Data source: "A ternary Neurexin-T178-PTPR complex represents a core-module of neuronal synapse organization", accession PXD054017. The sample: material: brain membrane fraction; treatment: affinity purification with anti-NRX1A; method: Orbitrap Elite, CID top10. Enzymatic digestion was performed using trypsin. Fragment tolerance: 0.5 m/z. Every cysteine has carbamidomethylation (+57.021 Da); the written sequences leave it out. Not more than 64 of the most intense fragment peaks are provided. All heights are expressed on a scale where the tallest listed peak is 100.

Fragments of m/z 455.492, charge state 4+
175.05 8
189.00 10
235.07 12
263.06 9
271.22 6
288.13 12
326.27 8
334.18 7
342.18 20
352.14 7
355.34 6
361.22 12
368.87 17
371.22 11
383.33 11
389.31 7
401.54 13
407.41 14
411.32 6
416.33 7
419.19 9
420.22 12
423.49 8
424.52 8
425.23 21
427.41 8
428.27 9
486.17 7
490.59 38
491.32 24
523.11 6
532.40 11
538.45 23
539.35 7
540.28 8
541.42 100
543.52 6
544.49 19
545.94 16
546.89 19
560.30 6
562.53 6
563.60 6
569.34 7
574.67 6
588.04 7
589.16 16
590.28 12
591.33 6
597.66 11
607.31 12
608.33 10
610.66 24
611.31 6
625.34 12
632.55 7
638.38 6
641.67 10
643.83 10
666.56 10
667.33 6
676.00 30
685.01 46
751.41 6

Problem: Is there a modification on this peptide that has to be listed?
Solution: None.

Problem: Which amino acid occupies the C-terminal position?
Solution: Arginine [R].

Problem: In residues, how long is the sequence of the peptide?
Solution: A total of 16 residues.

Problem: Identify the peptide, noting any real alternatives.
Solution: TSYVSSLTSQSHPLRR, 99%

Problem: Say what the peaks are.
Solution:
ion	m/z
y1+	175.05
b2+	189.00
b3-H2O+	334.18
b3+	352.14
b8++	420.22
y8++	490.59
b5+	538.45
b5+ isotope	539.35
y4+	541.42
b6-H2O+	607.31
b6+	625.34
y11++	641.67
y12++	685.01

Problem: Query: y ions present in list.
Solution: y1, y4, y8, y11 and y12.

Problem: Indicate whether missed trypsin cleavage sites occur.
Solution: 1 skipped, after R15.

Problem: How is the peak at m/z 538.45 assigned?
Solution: The annotation at m/z 538.45 is b5+, which stands for the first 5 residues (TSYVS), charge 1+.